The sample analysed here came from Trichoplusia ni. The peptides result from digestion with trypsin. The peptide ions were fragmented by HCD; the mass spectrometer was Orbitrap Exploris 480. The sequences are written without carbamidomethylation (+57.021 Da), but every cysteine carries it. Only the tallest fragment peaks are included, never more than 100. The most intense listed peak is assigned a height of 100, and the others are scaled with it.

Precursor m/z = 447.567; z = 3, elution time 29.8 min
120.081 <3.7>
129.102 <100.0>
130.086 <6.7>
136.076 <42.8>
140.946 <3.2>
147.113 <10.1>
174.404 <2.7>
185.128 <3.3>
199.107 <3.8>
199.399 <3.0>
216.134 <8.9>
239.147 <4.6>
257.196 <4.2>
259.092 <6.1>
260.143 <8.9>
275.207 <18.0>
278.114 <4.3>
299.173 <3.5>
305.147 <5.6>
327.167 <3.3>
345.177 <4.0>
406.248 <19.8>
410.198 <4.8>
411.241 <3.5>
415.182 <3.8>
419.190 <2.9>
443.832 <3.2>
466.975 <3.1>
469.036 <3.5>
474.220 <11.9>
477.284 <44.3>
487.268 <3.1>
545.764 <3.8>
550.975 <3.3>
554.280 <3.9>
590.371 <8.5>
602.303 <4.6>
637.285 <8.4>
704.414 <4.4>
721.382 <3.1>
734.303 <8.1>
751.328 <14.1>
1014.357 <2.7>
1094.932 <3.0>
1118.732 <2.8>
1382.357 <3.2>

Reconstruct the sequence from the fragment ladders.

Precursor: m/z 447.567; charge: 3+; neutral mass: 1339.679 Da.

Beginning at water plus a proton (19.018), read the y ions from the C-terminus:
y1 147.113: +128.095 = K
y2 275.207: +128.094 = K
y3 406.248: +131.041 = M
y4 477.284: +71.036 = A
y5 590.371: +113.087 = L/I
y6 704.414: +114.043 = N
Mass difference, last y ion to MH+: 636.27 = an unresolved gap

Stepping through the b ions from the N-terminus, beginning from a proton (1.007):
b2 216.134: +215.127 = a mass that would fit K + S
b3 345.177: +129.043 = E
b4 474.220: +129.043 = E
b5 637.285: +163.065 = Y
b6 751.328: +114.043 = N

So far the sequence reads <gap 215.127>EEYNLAMKK, with masses in place of the unread parts. Read L as L or I.

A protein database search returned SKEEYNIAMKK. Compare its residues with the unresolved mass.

- SK: calculated 215.127, observed 215.127
Calculated mass 1339.681 Da; observed 1339.679 Da.

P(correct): 99%
Peak identities:
  129.102 y1-H2O
  477.284 y4
  136.076 imm. Y
  406.248 y3
  275.207 y2
  751.328 b6
  474.220 b4
  147.113 y1
  216.134 b2
  260.143 internal-MK
  590.371 y5
  637.285 b5
  734.303 b6-NH3
  130.086 y1-NH3
  259.092 internal-EE
  239.147 y4²⁺
  704.414 y6
  278.114 internal-YN
  257.196 y2-H2O
  345.177 b3
  554.280 y9-H2O²⁺
  199.107 b2-NH3
  299.173 internal-NIA
  327.167 b3-H2O
  185.128 internal-IA